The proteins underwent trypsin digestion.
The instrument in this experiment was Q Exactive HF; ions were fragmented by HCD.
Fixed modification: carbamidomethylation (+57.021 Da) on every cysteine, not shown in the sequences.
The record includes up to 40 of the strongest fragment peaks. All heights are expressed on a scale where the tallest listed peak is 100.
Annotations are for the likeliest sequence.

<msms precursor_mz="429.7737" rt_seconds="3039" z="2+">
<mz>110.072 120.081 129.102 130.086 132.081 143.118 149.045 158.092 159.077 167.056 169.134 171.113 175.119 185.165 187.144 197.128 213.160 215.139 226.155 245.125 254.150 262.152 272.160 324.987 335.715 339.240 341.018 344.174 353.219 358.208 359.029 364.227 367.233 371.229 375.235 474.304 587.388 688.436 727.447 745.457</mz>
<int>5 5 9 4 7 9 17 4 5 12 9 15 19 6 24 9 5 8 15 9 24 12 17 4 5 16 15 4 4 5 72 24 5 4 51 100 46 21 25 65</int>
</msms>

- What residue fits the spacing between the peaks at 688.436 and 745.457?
  Observed difference: 57.021. Matching residue: glycine (G). Residue mass: 57.021.

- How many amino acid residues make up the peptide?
  It contains 8 residues.

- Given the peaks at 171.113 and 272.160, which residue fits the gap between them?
  For a gap of 101.047, the match is threonine (T), with residue mass 101.048.

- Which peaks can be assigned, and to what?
  m/z 175.119: y1
m/z 262.152: y2
m/z 375.235: y3
m/z 474.304: y4
m/z 587.388: y5
m/z 688.436: y6
m/z 745.457: y7
m/z 171.113: b2
m/z 272.160: b3
m/z 158.092: y1-NH3
m/z 245.125: y2-NH3
m/z 358.208: y3-NH3
m/z 335.715: y6-H2O(2+)
m/z 727.447: y7-H2O
m/z 364.227: y7-H2O(2+)
m/z 254.150: b3-H2O
m/z 367.233: b4-H2O
m/z 143.118: a2
m/z 159.077: int. GT
m/z 185.165: int. LV-CO
m/z 187.144: int. TL-CO
m/z 197.128: int. TL-H2O
m/z 213.160: int. LV
m/z 215.139: int. TL
m/z 371.229: int. GTLV

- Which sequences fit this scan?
  1. LGTLVLSR: very strong

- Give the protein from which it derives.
  Global transcriptional regulator CodY (codY, Q18BE1), residues 124 to 131.